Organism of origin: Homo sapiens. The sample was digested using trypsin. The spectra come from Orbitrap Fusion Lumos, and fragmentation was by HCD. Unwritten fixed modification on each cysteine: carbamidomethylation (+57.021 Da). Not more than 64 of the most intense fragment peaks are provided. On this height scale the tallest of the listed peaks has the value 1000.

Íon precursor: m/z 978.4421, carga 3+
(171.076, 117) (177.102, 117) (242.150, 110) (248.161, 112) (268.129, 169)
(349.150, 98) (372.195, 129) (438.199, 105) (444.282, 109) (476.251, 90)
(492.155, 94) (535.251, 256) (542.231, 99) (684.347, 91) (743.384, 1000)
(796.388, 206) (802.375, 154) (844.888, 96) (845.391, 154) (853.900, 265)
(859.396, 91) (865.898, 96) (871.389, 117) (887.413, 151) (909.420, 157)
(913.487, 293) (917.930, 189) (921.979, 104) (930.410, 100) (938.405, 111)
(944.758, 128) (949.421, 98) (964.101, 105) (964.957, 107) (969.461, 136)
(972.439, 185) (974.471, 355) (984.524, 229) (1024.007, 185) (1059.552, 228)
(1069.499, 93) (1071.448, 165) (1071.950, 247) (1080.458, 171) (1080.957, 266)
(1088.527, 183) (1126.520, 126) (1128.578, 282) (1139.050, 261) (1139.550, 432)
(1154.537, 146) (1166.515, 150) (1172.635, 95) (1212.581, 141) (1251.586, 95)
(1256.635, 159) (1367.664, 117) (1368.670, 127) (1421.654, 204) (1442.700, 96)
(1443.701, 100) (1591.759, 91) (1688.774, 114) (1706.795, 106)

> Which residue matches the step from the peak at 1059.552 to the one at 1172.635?
Gap: 113.083 | Match: leucine or isoleucine (L/I) | Residue mass: 113.084

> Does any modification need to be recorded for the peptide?
Yes, specifically deamidation on N11.

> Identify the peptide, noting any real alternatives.
  EGYCFTEVLQN[Deamidated]MCQIGSSNRNPVTK (0.98)

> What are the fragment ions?
248.161 is y2; 444.282 is y4; 492.155 is b4-H2O; 796.388 is y14^2; 844.888 is y15-H2O^2; 845.391 is y15-NH3^2; 853.900 is y15^2; 909.420 is y16-NH3^2; 917.930 is y16^2; 972.439 is p-H2O^3; 974.471 is y17^2; 984.524 is y9-H2O; 1024.007 is y18^2; 1059.552 is y10; 1088.527 is y19^2; 1139.050 is y20^2; 1139.550 is y20^2 M+1; 1172.635 is y11; 1212.581 is y21^2; 1443.701 is y13-NH3; 1591.759 is y14; 1688.774 is y15-H2O; 1706.795 is y15

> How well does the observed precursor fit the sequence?
That is an error of -3.7 ppm, since the calculated m/z is 978.4457.

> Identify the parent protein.
Fibrillin-1 (FBN1, P35555), residues 2336 to 2360.

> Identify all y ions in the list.
y2, y4, y10, y11, y14, y15, y16, y17, y18, y19, y20 and y21.